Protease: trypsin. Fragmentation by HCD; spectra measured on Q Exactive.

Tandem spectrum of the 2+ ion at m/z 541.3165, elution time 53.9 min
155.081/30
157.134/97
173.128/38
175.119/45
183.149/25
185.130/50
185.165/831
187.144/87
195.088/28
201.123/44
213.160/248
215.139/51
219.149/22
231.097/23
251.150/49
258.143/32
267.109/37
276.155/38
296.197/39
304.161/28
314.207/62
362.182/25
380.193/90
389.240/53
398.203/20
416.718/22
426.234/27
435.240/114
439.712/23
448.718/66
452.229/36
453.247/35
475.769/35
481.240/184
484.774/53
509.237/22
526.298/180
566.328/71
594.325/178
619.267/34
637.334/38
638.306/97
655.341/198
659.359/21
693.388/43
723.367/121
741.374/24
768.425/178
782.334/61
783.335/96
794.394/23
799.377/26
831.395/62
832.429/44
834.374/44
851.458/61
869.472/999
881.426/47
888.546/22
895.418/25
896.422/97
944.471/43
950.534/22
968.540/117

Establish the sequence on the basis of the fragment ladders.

Precursor at m/z 541.3165 and 2+, hence neutral mass 1080.618 Da.

y series from the C-terminal end, starting value H2O + H+ (19.018):
y2 276.155: +257.137 = a gap, perhaps E + K, or R + T
y3 389.240: +113.085 = L/I
y4 526.298: +137.058 = H
y5 655.341: +129.043 = E
y6 768.425: +113.084 = L/I
y7 869.472: +101.047 = T
y8 968.540: +99.068 = V
Between the last y ion and the whole peptide (MH+): 113.09 = L/I

Take a proton (1.007) as the start and read the b series from the N-terminus:
b2 213.160: +212.153 = a gap, perhaps L/I + V
b3 314.207: +101.047 = T
b 693.388: +379.181 = a stretch of undetermined residues
Interval from the last b ion to the full peptide (MH+ less H2O): 370.23 = a stretch of undetermined residues

Sequence with mass gaps: LVTLEHL[gap 257.137]. Any L could be I.

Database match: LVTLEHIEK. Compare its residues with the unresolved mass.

257.137: EK, 257.138 by calculation
Whole peptide: calculated 1080.618 Da, measured 1080.618.

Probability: 99%
Ions assigned:
m/z 869.472: y7
m/z 185.165: a2
m/z 213.160: b2
m/z 655.341: y5
m/z 481.240: int. TLEH
m/z 526.298: y4
m/z 768.425: y6
m/z 968.540: y8
m/z 435.240: y7++
m/z 380.193: int. LEH
m/z 187.144: int. TL-CO
m/z 314.207: b3
m/z 851.458: y7-H2O
m/z 484.774: y8++
m/z 389.240: y3
m/z 215.139: int. TL
m/z 251.150: int. HI
m/z 201.123: int. VT
m/z 693.388: b6
m/z 296.197: b3-H2O
m/z 276.155: y2
m/z 637.334: y5-H2O
m/z 173.128: int. VT-CO
m/z 267.109: int. EH
m/z 475.769: y8-H2O++
m/z 258.143: y2-H2O
m/z 426.234: y7-H2O++
m/z 362.182: int. LEH-H2O
m/z 950.534: y8-H2O
m/z 509.237: int. EHIE